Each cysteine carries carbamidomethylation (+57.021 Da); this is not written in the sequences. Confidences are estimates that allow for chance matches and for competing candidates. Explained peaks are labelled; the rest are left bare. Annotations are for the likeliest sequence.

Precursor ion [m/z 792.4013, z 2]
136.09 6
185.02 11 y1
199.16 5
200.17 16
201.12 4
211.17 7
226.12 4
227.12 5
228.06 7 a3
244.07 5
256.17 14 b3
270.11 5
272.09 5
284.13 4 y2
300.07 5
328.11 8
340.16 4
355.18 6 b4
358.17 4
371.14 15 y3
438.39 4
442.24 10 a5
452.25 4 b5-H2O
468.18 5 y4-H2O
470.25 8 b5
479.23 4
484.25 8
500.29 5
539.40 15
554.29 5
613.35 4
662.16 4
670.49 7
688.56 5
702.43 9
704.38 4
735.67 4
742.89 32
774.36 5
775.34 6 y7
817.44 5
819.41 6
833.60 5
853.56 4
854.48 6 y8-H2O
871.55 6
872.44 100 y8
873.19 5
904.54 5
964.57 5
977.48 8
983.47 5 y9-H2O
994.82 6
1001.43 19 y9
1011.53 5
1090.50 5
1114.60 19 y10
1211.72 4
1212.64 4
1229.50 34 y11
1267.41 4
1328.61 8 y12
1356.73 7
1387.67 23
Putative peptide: AALVDLEPGTMDSVR[Label:13C(6)15N(4)]
Match probability: 0.99
PTMs: a heavy SILAC label on R15
Mass error: -1.2 ppm
Intensity explained: 48%
Cleavages seen: 9 of 14
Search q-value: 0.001
Source protein: Tubulin beta-6 chain (TUBB6, Q9BUF5)
Precursor neutral mass: 1582.788 Da
Residues whose order the peaks leave open: A1-L3, G9-D12

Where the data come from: The specimen is from Homo sapiens. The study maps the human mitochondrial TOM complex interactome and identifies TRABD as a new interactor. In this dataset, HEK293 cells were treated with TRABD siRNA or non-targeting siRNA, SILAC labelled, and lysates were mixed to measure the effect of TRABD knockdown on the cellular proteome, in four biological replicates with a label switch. Enzyme used for proteolysis: trypsin. Fragmentation was carried out by HCD, with Orbitrap Ascend as the instrument. Low-resolution MS/MS; allow 0.5 m/z on fragment masses.